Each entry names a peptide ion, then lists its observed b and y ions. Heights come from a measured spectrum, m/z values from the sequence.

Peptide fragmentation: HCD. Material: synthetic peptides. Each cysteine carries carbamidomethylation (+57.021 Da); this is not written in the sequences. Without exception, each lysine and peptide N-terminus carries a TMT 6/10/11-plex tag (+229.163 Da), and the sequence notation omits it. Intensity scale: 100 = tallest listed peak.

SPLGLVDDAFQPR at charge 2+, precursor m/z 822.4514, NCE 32
> 175.119[4] [y1]
> 272.172[18] [y2]
> 317.202[100] [b1]
> 400.230[5] [y3]
> 414.255[1] [b2]
> 527.339[18] [b3]
> 547.299[4] [y4]
> 584.361[12] [b4]
> 618.336[95] [y5]
> 664.354[10] [y12++]
> 697.445[22] [b5]
> 733.363[55] [y6]
> 796.513[12] [b6]
> 848.390[14] [y7]
> 911.540[37] [b7]
> 947.458[16] [y8]
> 1026.567[53] [b8]
> 1060.542[6] [y9]
> 1097.604[14] [b9]
> 1117.564[20] [y10]
> 1230.648[6] [y11]
> 1244.672[10] [b10]
> 1327.700[67] [y12]
> 1372.731[13] [b11]
> 1469.784[3] [b12]

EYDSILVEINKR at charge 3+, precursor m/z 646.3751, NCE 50
> 175.119[83] [y1]
> 323.714[3] [y3++]
> 359.213[48] [b1]
> 380.256[4] [y4++]
> 522.276[17] [b2]
> 532.377[5] [y2]
> 637.303[100] [b3]
> 724.335[68] [b4]
> 837.419[21] [b5]
> 888.546[5] [y5]
> 950.503[7] [b6]
> 987.615[3] [y6]

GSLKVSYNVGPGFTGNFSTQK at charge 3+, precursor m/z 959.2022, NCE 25
> 376.276[11] [y1]
> 422.786[2] [b4++]
> 472.321[7] [b5++]
> 487.308[2] [b3]
> 504.334[7] [y2]
> 515.837[5] [b6++]
> 597.368[7] [b7++]
> 605.382[9] [y3]
> 629.835[2] [y9++]
> 654.390[33] [b8++]
> 692.414[20] [y4]
> 703.924[71] [b9++]
> 706.872[38] [y11++]
> 732.435[55] [b10++]
> 735.383[38] [y12++]
> 780.961[2] [b11++]
> 784.917[11] [y13++]
> 809.472[15] [b12++]
> 839.482[11] [y5]
> 841.939[2] [y14++]
> 844.566[4] [b4]
> 883.006[24] [b13++]
> 933.530[25] [b14++]
> 953.525[100] [y6]
> 962.041[5] [b15++]
> 1010.547[25] [y7]
> 1019.062[9] [b16++]
> 1030.666[2] [b6]
> 1092.596[11] [b17++]
> 1111.594[25] [y8]
> 1136.112[5] [b18++]
> 1186.636[4] [b19++]
> 1250.665[4] [b20++]
> 1251.692[7] [y19++]
> 1258.663[4] [y9]
> 1307.772[11] [b8]
> 1315.684[5] [y10]
> 1406.841[18] [b9]
> 1412.737[16] [y11]
> 1463.862[13] [b10]
> 1469.759[22] [y12]
> 1568.827[2] [y13]